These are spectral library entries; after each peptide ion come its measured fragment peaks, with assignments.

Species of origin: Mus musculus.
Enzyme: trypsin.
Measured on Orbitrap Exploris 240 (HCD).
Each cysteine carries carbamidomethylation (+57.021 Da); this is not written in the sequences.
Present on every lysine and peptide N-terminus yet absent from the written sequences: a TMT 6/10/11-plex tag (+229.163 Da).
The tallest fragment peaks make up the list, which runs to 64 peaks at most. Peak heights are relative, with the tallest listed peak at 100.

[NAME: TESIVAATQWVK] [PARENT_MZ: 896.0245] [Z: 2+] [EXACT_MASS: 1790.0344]
#mass/charge	Rel. Int.	Annotation
114.055	14
133.061	22
159.092	8	Imm-W
176.159	6
215.139	6
226.082	5
229.082	42
230.170	62	cleaved tag
231.097	6
242.150	6	int(VAA)
244.093	86
246.108	36
303.223	7	a1
312.156	8
326.171	8
331.218	10	b1
357.140	68
360.141	8
376.276	80	y1
423.188	9
440.214	5
442.229	7
460.261	15	b2
470.224	44
475.344	19	y2
488.200	7
504.768	6
523.344	68
536.235	6
547.292	31	b3
553.262	25
571.272	16
601.283	5
632.381	13	a4
634.377	8
652.387	42
660.376	31	b4
661.423	17	y3
682.305	13
713.476	6
722.422	5
723.424	100
759.444	32	b5
789.481	7	y4
830.482	23	b6
836.508	37
887.519	5	precursor-NH3++
890.531	10	y5
901.519	18	b7
946.555	5
947.541	9
961.568	12	y6
964.566	21
984.556	6	b8-H2O
1002.567	9	b8
1032.605	17	y7
1093.610	23
1112.611	8	b9-H2O
1130.623	8	b9
1131.664	10	y8
1222.655	19
1316.702	6	b10
1323.701	24
1633.914	11
How sure: very strong, 99%

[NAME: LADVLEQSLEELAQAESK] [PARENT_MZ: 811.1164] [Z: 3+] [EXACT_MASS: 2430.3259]
#mass/charge	Rel. Int.	Annotation
110.071	6
120.081	5
173.128	10	int(SL-CO)
183.076	7
198.087	23	int(QS-H2O)
200.102	12	int(AQ)
201.123	12	int(SL)
215.139	8	int(LE-CO)
216.097	6	int(QS)
230.170	34	cleaved tag
240.097	9	int(EQ-H2O)
241.082	10	int(EE-H2O)
243.133	21	int(LE)
258.108	9	int(EQ)
259.092	23	int(EE)
309.119	7
310.103	5
327.129	11
330.165	11	int(SLE)
343.253	7	b1
354.166	5	int(LEE-H2O)
371.238	11
372.176	9	int(LEE)
376.275	35	y1
387.221	6	y5-H2O++
414.291	6	b2
435.760	24
440.213	5
463.307	70	y2
499.790	6
525.294	5
529.317	44	b3
534.299	45
543.305	28
574.339	10	y3-H2O
590.841	12
591.342	17
592.349	78	y3
628.386	76	b4
663.386	79	y4
741.469	100	b5
773.434	9	y5-H2O
774.418	19	y5-NH3
791.445	45	y5
827.445	6
842.518	5	a6
862.482	49	y6
870.512	83	b6
887.539	5
970.575	6	a7
975.565	10	y7
998.570	39	b7
1067.591	37	b8-H2O
1085.603	28	b8
1104.605	5	y8
1180.676	7	b9-H2O
1181.679	10	b9-H2O isotope
1198.690	7	b9
1199.692	7	b9 isotope
1233.648	5	y9
1234.654	6	y9 isotope
1327.728	10	b10
1456.771	10	b11
1457.775	13	b11 isotope
How sure: very strong, 99%

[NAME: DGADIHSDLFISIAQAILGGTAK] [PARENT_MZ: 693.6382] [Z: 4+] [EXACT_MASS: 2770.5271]
#mass/charge	Rel. Int.	Annotation
110.071	25	Imm-H
120.081	62	Imm-F
136.075	20
143.118	5	int(LG-CO)
159.091	25
171.112	6	int(LG)
200.103	10	int(AQ)
228.134	6	int(LGG)
230.170	30	cleaved tag
240.134	6
242.149	5
248.180	8
313.186	5	int(IAQ)
327.202	5
376.275	61	y1
447.312	23	y2
494.918	15
520.745	27	b8++
523.343	7
539.339	67
548.360	10	y3
563.290	10
577.287	66	b9++
584.340	12
588.282	16	b4
605.381	26	y4
628.992	6
636.824	14
644.393	12	y5-H2O
650.820	82	b10++
652.425	10
662.402	77	y5
671.428	8
701.365	8	b5
703.047	6
707.360	28	b11++
709.443	39
713.805	13
714.006	13
721.372	13
726.413	5
734.359	24
734.955	6
741.746	6
741.873	100	b12-H2O++
742.501	7
750.878	47	b12++
757.475	9	y6-H2O
775.487	27	y6
784.421	5
798.416	26	b13-H2O++
820.436	27
838.426	7	b6
842.940	14	b14++
847.444	6
856.513	19
922.473	7
933.520	8
940.511	6
1026.618	6
1033.526	8
1035.567	6
1110.611	11
1345.724	5
How sure: very strong, 99%

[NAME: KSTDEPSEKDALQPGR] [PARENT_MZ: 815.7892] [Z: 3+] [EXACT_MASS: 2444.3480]
#mass/charge	Rel. Int.	Annotation
112.087	7	Imm-R-NH3
155.126	6
156.123	10
157.132	5
158.136	7
159.133	5
173.149	8
175.119	26	y1
176.159	7
230.170	48	cleaved tag
269.160	7
312.166	27	y3-NH3
329.193	36	y3
445.770	28	b4++
457.252	8	y4
496.294	10
510.291	14	b5++
557.331	18	y8++
570.334	8	y5
587.427	22	b1
602.332	6	b7++
626.012	9
641.372	92	y6
664.041	10
697.061	5
706.394	15
713.895	56	y11++
756.400	9	y7
757.743	5
769.410	18	y12-H2O++
778.416	40	y12++
801.113	9
801.781	8
805.783	6
809.784	25	precursor-H2O+++
810.118	40	precursor-NH3+++
845.483	7	b9++
890.533	75	b4
902.996	52	b10++
929.969	9	y15++
930.469	12	y15++ isotope
938.516	11	b11++
981.064	7
991.579	8	a5
995.058	17	b12++
1019.576	32	b5
1045.086	7
1059.086	31	b13++
1099.592	5	b6-NH3
1108.597	15
1113.655	6	y8
1135.609	13
1136.110	22
1144.117	30
1144.617	100
1271.663	5
1332.700	6	b8
1333.704	6	b8 isotope
1399.704	5
1400.708	8
1426.790	15	y11
1555.822	10	y12
1647.857	8
1648.866	10
How sure: very strong, 99%

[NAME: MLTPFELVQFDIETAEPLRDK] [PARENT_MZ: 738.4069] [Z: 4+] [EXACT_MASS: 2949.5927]
#mass/charge	Rel. Int.	Annotation
120.081	21	Imm-F
185.165	6
201.123	6
215.139	4	int(LT)
217.133	8	int(PF-CO)
228.134	10	int(VQ)
230.170	22	cleaved tag
231.112	7
243.134	4	int(EL)
245.128	9	int(PF)
248.139	5
263.102	5	int(FD)
327.696	14
336.701	8
352.213	8
360.155	4
361.210	8	b1
373.151	6
374.171	22	int(PFE)
376.275	24	y1
391.161	7	int(QFD)
429.274	26	y5++
457.297	12
474.295	21	b2
474.756	11
477.323	10
491.302	6	y2
493.796	4	y6++
529.312	10	y7++
531.315	6
547.347	5	a3
557.331	19	b3-H2O
562.337	4
570.381	25
575.342	92	b3
577.342	6
579.837	27	y8++
591.650	6
606.364	5
635.354	5	y9-H2O++
644.358	28	y9++
700.900	41	y10++
703.418	21
758.414	39	y11++
791.468	6	a5
819.463	35	b5
831.948	53	y12++
840.514	13	y5-NH3
850.485	8
857.540	14	y5
886.971	10	y13-H2O++
887.466	26	y13-NH3++
895.977	33	y13++
920.511	11	a6
928.493	5
929.528	5
945.511	13	y14++
948.505	100	b6
1057.614	6	y7
1061.589	29	b7
1158.667	9	y8
1160.661	8	b8
1287.718	6	y9
1506.768	4
How sure: very strong, 99%